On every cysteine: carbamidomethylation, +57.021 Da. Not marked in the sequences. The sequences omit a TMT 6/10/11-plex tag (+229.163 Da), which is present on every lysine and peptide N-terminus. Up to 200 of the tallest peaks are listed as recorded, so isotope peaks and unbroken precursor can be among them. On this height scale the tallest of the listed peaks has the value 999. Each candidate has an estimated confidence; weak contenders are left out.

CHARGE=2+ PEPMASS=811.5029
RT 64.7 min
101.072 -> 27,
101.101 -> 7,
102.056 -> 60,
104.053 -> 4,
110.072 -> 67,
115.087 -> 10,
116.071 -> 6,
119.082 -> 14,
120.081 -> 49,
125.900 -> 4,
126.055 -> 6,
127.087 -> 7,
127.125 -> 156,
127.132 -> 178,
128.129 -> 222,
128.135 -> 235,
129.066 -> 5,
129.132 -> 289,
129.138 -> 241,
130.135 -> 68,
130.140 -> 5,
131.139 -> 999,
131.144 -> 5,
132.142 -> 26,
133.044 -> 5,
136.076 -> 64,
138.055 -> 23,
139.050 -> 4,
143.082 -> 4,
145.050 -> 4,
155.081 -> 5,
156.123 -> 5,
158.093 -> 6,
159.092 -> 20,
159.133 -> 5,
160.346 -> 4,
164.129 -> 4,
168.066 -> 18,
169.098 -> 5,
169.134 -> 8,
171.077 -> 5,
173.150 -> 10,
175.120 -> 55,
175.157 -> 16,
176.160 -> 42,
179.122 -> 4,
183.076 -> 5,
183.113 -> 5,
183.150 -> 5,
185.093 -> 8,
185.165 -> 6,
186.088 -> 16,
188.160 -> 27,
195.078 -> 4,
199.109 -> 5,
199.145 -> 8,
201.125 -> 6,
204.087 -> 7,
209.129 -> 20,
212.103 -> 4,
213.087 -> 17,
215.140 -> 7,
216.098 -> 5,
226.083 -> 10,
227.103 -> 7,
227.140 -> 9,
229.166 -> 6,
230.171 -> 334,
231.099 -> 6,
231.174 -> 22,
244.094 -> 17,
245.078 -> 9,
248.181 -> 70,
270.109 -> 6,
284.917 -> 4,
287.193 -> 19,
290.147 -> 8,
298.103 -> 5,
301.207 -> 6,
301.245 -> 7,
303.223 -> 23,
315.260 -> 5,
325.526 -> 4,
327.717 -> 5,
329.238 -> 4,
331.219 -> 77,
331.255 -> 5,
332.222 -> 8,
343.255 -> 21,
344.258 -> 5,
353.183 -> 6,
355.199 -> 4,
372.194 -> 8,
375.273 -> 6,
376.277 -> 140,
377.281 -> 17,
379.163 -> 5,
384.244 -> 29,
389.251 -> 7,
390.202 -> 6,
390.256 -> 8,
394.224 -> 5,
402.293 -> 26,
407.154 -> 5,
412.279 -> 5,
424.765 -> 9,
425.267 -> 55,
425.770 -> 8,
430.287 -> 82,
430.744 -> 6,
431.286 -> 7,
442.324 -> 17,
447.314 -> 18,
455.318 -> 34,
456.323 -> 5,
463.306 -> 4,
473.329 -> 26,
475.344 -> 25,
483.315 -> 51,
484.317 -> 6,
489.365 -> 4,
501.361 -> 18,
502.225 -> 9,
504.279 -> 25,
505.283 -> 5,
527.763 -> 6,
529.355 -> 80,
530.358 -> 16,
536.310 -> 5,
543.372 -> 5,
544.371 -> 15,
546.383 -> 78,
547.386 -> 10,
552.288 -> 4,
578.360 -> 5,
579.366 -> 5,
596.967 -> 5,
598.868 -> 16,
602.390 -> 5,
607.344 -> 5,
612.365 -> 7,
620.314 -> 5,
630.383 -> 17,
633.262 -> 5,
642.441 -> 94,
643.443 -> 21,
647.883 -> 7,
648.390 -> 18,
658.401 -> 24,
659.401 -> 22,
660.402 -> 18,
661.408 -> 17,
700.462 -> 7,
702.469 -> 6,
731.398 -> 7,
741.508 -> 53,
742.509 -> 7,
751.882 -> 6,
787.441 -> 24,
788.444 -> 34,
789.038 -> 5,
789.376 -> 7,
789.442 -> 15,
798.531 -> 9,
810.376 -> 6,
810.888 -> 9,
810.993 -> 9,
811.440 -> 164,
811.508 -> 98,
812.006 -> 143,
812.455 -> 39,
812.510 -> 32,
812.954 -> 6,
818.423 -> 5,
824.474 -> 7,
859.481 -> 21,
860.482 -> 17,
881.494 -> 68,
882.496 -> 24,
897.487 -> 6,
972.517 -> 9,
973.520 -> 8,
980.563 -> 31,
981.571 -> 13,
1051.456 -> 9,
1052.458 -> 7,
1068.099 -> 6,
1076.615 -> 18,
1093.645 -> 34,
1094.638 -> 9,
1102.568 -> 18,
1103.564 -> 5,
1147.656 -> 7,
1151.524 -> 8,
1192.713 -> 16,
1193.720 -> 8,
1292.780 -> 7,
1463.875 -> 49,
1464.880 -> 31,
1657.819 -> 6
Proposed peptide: TVVLVGYDAVK
Estimated probability: 99%
Mods: only the fixed ones
Monoisotopic mass: 1620.9856 Da
Matched intensity: 62%
Observed mass: 1620.991 Da
Matched peaks:
376.28	y1+ +K
475.34	y2+ +V
546.38	y3+ +A
824.47	y5+ +YD
881.49	y6+ +G
980.56	y7+ +V
1093.65	y8+ +L
1192.71	y9+ +V
331.22	b1+ +T
430.29	b2+ +V
529.36	b3+ +V
642.44	b4+ +L
741.51	b5+ +V
798.53	b6+ +G
1076.62	b8+ +YD
1147.66	b9+ +A
412.28	b2-H2O+
303.22	a1+
402.29	a2+
501.36	a3+
407.15	internal GYDA
136.08	immonium Y
230.17	tag ion
127.13	reporter ion
127.13	reporter ion
128.13	reporter ion
128.14	reporter ion
129.13	reporter ion
129.14	reporter ion
130.14	reporter ion
130.14	reporter ion
131.14	reporter ion
131.14	reporter ion
132.14	reporter ion isotope
231.17	tag ion isotope
332.22	b1+ isotope
377.28	y1+ isotope
530.36	b3+ isotope
547.39	y3+ isotope
643.44	b4+ isotope
742.51	b5+ isotope
882.50	y6+ isotope
981.57	y7+ isotope
1193.72	y9+ isotope

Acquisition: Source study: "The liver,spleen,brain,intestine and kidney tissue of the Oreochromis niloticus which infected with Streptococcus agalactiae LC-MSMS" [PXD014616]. The biological material was derived from Oreochromis niloticus niloticus. The sample: fraction: 5. Digestion of the proteins employed trypsin. The spectra come from Q Exactive, and fragmentation was by HCD.